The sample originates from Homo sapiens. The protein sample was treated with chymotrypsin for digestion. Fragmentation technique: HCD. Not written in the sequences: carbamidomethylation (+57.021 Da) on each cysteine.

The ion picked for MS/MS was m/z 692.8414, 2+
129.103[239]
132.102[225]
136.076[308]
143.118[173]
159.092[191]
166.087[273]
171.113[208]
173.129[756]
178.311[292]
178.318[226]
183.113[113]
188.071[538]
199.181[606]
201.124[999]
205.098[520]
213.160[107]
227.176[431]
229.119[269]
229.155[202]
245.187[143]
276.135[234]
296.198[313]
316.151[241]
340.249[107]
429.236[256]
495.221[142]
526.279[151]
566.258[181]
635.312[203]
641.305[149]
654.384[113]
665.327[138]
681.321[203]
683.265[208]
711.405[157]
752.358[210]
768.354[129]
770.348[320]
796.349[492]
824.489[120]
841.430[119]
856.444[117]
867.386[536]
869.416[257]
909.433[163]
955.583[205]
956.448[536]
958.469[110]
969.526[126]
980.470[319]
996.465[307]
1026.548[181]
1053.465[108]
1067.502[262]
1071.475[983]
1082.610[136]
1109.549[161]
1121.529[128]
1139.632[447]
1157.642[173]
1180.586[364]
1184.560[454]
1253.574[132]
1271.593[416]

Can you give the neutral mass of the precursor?
1383.668 Da, which is the difference m/z − 1.00728 multiplied by 2.

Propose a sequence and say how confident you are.
- LSIDSVEDHLAW	0.99

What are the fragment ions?
159.092 Imm-W
173.129 a2+
183.113 b2-H2O+
201.124 b2+
205.098 y1+
229.119 internal-ID
276.135 y2+
296.198 b3-H2O+
316.151 internal-SID
429.236 b4+
495.221 internal-EDHL
526.279 y4+
641.305 y5+
770.348 y6+
869.416 y7+
956.448 y8+
996.465 b9+
1053.465 y9-H2O+
1071.475 y9+
1109.549 b10+
1180.586 b11+
1184.560 y10+
1253.574 y11-H2O+
1271.593 y11+

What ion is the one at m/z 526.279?
Identity of m/z 526.279: y4+ - the last 4 residues (HLAW), charge 1+.

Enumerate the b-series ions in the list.
b2, b4, b9, b10 and b11.

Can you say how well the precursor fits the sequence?
The calculated m/z equals 692.8408; accordingly, the error equals +0.9 ppm.